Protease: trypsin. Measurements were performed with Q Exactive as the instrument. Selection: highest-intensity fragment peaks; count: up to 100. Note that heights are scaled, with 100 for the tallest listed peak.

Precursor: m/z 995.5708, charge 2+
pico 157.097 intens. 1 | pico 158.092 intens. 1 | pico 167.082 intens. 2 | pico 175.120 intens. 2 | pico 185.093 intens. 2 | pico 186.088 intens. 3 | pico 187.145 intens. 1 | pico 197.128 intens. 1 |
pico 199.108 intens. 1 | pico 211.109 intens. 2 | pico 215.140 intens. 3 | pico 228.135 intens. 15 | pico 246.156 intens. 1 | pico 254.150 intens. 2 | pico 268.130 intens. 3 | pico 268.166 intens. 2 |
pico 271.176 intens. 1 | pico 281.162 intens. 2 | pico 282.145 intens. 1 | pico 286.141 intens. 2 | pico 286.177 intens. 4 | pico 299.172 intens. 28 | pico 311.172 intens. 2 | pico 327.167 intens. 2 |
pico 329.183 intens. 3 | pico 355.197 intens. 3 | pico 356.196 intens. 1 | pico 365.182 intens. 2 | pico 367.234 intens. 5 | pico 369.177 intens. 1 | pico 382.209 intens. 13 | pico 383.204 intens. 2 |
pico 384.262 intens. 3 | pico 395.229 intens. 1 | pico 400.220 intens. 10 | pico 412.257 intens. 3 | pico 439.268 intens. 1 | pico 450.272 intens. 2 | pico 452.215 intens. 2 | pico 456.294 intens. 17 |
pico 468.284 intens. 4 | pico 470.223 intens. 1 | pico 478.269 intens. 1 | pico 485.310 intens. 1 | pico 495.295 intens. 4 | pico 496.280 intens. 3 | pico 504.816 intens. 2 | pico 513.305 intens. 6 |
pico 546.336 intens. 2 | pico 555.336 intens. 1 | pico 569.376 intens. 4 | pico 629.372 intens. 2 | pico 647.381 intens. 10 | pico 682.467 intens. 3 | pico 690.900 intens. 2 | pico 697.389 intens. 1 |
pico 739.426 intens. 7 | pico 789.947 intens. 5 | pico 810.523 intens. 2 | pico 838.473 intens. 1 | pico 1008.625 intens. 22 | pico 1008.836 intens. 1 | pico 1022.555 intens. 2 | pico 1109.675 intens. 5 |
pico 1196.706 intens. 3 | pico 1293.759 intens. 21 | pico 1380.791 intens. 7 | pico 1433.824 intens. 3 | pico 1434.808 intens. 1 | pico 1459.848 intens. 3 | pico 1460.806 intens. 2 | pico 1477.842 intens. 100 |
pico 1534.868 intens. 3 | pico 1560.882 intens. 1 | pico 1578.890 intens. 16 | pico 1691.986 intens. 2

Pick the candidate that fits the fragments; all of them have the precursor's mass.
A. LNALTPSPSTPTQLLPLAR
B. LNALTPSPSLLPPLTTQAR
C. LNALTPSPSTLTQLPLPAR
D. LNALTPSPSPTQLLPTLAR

Option A: LNALTPSPSTPTQLLPLAR. Matched ions (b and y): 26 for A, 19 for B, 23 for C and 20 for D.

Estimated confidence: very high, 99%
Labelled peaks:
ion	m/z
int. PS-CO	157.097
y1-NH3	158.092
int. PS-H2O	167.082
y1	175.120
int. PS	185.093
int. NA	186.088
int. LT-CO	187.145
int. LT-H2O	197.128
int. TP	199.108
b2-NH3	211.109
int. LT	215.140
b2	228.135
y2	246.156
int. TPS-H2O	268.130
int. ALT-H2O	268.166
a3	271.176
b3-H2O	281.162
b3-NH3	282.145
int. TPS	286.141
int. ALT	286.177
b3	299.172
int. PTQ	327.167
int. PSPS	369.177
a4	384.262
b4-NH3	395.229
int. NALT	400.220
b4	412.257
y4-NH3	439.268
y4	456.294
a5	485.310
b5-H2O	495.295
b5-NH3	496.280
y9++	504.816
b5	513.305
y10-H2O++	546.336
y10++	555.336
y5	569.376
y12++	647.381
y6	682.467
y13++	690.900
b7	697.389
y14++	739.426
y15++	789.947
y7	810.523
y9	1008.625
y10	1109.675
y11	1196.706
y12	1293.759
y13	1380.791
y14-H2O	1459.848
y14-NH3	1460.806
y14	1477.842
b15	1534.868
y15-H2O	1560.882
y15	1578.890
y16	1691.986